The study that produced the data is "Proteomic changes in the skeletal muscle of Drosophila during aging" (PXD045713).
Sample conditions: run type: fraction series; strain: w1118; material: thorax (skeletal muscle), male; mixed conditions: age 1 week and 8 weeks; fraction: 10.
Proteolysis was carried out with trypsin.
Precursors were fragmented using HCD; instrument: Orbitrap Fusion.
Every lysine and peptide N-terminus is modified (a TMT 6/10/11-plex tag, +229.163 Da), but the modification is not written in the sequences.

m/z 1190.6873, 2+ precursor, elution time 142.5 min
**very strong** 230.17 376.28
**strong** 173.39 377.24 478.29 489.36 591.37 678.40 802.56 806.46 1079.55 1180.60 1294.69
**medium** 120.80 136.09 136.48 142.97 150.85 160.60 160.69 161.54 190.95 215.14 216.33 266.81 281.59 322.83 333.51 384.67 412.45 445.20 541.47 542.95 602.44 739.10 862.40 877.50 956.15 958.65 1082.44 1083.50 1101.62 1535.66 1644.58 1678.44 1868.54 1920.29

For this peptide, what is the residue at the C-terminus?
Lysine, i.e. K.

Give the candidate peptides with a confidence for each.
FTLSQASDTLEGVSLLLK, probability 99%

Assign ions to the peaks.
215.14 (TL internal) | 230.17 (intact tag) | 376.28 (y1) | 377.24 (b1) | 478.29 (b2) | 489.36 (y2) | 591.37 (b3) | 602.44 (y3) | 678.40 (b4) | 802.56 (y5) | 806.46 (b5) | 877.50 (b6) | 958.65 (y7) | 1079.55 (b8) | 1180.60 (b9)